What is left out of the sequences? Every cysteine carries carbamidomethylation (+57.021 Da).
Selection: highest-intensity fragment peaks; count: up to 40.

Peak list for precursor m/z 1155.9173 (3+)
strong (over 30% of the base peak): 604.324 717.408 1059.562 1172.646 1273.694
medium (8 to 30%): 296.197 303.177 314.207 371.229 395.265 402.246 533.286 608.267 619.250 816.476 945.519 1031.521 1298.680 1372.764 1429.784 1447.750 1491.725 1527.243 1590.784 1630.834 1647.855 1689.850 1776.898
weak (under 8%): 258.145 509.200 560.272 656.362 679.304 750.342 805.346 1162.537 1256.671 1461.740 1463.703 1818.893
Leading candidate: LLSVAGDCSKPGIYEVEW[Dioxidation]GVTLNEVLAMVGAR (0.90)
Elemental formula: C152H245N39O49S2
Mass error: -0.5 ppm
Intensity explained: 90%
Cleavages seen: 22 of 31
Protein's organism: Cupriavidus necator
Measured neutral mass: 3464.730 Da
Order not fixed by the main ion series: L1-S3, G6-D7, C8-K10, P11-I13, G30-R32
Matched peaks: y3 (303.177), y4 (402.246), y5 (533.286), y6 (604.324), y7 (717.408), y8 (816.476), y9 (945.519), y10 (1059.562), y11 (1172.646), y12 (1273.694), y13 (1372.764), y14 (1429.784), y15 (1647.855), y16 (1776.898), y27 2+ (1491.725), y28 2+ (1527.243), b3 (314.207), b7 (656.362), b10 (1031.521), b13 (1298.680), b14 (1461.740), b15 (1590.784), b16 (1689.850), b17 (1818.893), y12-NH3 (1256.671), y15-NH3 (1630.834), b3-H2O (296.197), b4-H2O (395.265), SVA internal (258.145), LSVA internal (371.229), PGIYE internal (560.272)

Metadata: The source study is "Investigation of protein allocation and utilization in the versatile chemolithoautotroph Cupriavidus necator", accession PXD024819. The sample under study is from Cupriavidus necator H16. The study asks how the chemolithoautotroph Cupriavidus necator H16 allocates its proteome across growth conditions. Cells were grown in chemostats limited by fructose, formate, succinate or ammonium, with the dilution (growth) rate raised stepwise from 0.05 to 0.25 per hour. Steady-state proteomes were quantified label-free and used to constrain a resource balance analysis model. Sample details: strain: H16 (DSM 428); genome: GCA_000009285.2; material: whole cells; setting: chemostat steady state; medium: minimal medium, ammonium limitation (fructose carbon source); dilution rate: 0.20 per hour. Digested with trypsin. Acquisition details: instrument Q Exactive HF, fragmentation HCD.